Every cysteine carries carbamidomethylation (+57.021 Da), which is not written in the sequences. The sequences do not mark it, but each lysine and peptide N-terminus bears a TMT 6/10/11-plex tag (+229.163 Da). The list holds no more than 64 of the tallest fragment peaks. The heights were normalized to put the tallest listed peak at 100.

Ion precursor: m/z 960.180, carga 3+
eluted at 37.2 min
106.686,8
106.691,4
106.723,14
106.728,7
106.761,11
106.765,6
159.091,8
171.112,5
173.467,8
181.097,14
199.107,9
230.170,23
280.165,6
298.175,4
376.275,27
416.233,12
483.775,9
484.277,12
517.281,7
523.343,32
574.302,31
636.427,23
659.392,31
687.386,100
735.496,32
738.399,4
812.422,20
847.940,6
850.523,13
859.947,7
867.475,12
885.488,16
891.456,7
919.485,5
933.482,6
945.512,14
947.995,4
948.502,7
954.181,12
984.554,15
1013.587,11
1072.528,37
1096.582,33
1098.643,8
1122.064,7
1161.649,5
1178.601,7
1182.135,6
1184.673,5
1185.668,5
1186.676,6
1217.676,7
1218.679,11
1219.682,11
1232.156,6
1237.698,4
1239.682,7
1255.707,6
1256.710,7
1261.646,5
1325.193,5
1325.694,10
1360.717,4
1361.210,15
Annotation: no assignments
Likeliest peptide: none found

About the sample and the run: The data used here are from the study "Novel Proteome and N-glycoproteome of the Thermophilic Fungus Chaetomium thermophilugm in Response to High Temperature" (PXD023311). The sample material stems from Thermochaetoides thermophila. The proteins underwent trypsin digestion. The spectra come from Q Exactive Plus, and fragmentation was by HCD.